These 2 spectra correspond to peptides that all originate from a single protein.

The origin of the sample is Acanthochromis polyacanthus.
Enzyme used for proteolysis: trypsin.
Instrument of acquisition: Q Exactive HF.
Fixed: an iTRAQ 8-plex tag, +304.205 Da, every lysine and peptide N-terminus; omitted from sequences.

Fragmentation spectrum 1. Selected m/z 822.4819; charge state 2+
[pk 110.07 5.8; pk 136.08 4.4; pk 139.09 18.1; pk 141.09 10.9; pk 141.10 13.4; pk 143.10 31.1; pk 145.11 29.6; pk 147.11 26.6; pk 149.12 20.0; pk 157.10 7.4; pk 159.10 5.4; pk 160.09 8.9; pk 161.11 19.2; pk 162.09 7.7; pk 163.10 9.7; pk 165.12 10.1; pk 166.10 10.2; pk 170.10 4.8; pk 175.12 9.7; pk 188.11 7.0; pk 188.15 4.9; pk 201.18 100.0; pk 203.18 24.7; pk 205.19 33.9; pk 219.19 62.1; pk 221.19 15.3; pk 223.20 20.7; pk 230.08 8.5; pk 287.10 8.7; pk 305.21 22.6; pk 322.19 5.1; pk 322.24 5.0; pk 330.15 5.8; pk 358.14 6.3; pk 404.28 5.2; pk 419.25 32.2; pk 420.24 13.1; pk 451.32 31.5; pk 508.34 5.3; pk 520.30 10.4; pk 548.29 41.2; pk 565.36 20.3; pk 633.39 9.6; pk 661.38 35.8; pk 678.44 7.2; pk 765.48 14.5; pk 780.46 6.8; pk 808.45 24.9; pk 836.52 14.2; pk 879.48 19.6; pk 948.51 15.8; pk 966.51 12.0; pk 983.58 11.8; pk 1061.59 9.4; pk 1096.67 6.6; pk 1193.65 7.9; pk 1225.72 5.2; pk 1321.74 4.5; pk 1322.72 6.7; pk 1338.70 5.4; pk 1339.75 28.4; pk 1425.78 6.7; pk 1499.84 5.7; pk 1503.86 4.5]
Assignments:
ion	m/z
y(1) +K	451.32
y(2) +N	565.36
y(3) +I	678.44
y(4) +S	765.48
y(5) +A	836.52
y(6) +F	983.58
y(7) +L	1096.67
y(8) +E	1225.72
b(1) +N	419.25
b(2) +E	548.29
b(3) +L	661.38
b(4) +F	808.45
b(5) +A	879.48
b(6) +S	966.51
b(8) +IN	1193.65
b(6)-H2O	948.51
b(7)-H2O	1061.59
a(2)	520.30
a(3)	633.39
a(4)	780.46
whole tag	305.21
Possible peptides:
1. NELFASINK - 99%

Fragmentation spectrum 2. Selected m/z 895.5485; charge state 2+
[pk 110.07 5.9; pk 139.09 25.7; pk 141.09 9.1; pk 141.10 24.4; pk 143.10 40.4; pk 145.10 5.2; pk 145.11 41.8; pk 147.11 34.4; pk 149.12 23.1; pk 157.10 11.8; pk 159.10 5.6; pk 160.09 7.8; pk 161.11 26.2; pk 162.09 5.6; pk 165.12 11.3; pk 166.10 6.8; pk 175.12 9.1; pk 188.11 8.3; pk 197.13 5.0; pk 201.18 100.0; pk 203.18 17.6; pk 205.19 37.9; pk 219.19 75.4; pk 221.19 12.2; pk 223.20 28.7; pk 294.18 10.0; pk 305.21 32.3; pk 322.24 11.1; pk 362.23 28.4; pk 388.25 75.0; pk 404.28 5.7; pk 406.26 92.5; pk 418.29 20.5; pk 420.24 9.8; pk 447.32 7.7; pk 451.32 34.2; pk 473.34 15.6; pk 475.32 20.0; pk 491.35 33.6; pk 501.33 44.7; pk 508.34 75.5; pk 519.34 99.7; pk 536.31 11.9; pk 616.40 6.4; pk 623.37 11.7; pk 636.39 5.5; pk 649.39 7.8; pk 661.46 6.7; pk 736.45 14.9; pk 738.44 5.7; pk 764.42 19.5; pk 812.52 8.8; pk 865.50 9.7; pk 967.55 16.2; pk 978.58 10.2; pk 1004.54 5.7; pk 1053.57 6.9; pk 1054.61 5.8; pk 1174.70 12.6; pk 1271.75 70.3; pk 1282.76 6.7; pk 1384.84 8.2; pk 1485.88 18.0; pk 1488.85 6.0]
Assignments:
ion	m/z
y(1) +K	451.32
y(2) +G	508.34
y(3) +D	623.37
y(4) +L	736.45
y(5) +E	865.50
y(6) +L	978.58
y(8) +PV	1174.70
y(9) +P	1271.75
y(9)++	636.39
y(10) +L	1384.84
b(1) +T	406.26
b(2) +L	519.34
b(3) +P	616.40
b(5) +PV	812.52
b(9)	1282.76
b(2)-H2O	501.33
a(2)	491.35
internal PPV	294.18
internal PPVLE	536.31
internal PPVLEL	649.39
whole tag	305.21
Possible peptides:
1. TLPPVLELDGK - 99%

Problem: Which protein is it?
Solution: Adenylyl cyclase-associated protein (A0A3Q1GGP0).

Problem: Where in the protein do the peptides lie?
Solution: NELFASINK (254-262), TLPPVLELDGK (315-325).

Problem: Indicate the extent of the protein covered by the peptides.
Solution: That is 20 of 473 residues, so 4%.